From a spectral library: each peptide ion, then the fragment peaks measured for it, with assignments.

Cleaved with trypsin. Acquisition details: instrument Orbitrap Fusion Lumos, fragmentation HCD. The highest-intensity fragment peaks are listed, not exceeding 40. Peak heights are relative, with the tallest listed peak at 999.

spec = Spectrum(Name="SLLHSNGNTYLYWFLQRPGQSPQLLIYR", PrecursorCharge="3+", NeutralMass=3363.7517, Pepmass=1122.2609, data={1458.246: (999, "b25++ iso1"), 110.071: (570, "Imm-H"), 1457.751: (415, "b25++"), 1414.730: (414, "y23++ iso1"), 1271.704: (319, "y11+"), 1357.708: 266, 1526.783: 215, 1414.233: (199, "y23++"), 1415.688: 185, 1012.516: 173, 201.122: (167, "b2+"), 175.118: (165, "y1+"), 1449.239: (164, "b25-NH3++"), 1018.189: 148, 173.128: (136, "a2+"), 1357.227: (134, "y22++"), 451.266: (132, "b4+"), 1140.125: (130, "y18++ iso1"), 1012.196: 128, 225.097: (125, "internal-HS"), 1221.658: (125, "y19++ iso1"), 423.267: (123, "a4+"), 251.149: (114, "internal-LH"), 1526.268: (96, "y25++"), 1117.242: 82, 1139.615: (82, "y18++"), 1083.085: (81, "y17++"), 902.539: (78, "y7+"), 136.075: (74, "Imm-Y"), 1001.549: (72, "y16++"), 223.155: (70, "internal-LH-CO"), 338.181: (69, "y2+"), 1406.213: 68, 538.295: (68, "b5+"), 1329.205: 59, 909.007: 59, 1221.158: (57, "y19++"), 1011.853: 53, 1517.771: (53, "y25-NH3++"), 835.485: 52})
Confidence: 0.99

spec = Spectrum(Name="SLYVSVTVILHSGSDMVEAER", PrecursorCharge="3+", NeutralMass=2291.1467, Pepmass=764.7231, data={136.075: (999, "Imm-Y"), 173.128: (851, "a2+"), 1080.458: (818, "y10+"), 1217.520: (757, "y11+"), 1330.600: (516, "y12+"), 201.123: (493, "b2+"), 235.144: (313, "internal-YV-CO"), 364.186: (309, "b3+"), 993.430: (278, "y9+"), 369.212: 252, 915.452: (244, "y17++"), 1443.687: (242, "y13+"), 734.348: (197, "y6+"), 609.261: (182, "y11++"), 387.225: (165, "internal-VSVT"), 187.107: (161, "internal-VS"), 994.421: 157, 110.071: (145, "Imm-H"), 175.118: (137, "y1+"), 270.144: (132, "internal-SVT-H2O"), 129.102: 131, 1047.017: 120, 288.155: (119, "internal-SVT"), 822.902: (115, "y15++ iso1"), 375.199: (110, "y3+"), 722.343: (99, "y13++"), 822.403: (98, "y15++"), 500.310: 97, 964.996: (96, "y18++"), 263.139: (96, "internal-YV"), 187.144: 92, 314.204: (90, "internal-TVI"), 319.165: 87, 600.256: (85, "y11-H2O++"), 482.299: 84, 666.304: (79, "y12++ iso1"), 532.277: (76, "b5-H2O+"), 468.282: 75, 665.806: (69, "y12++"), 906.452: (68, "y17-H2O++")})
Confidence: 0.99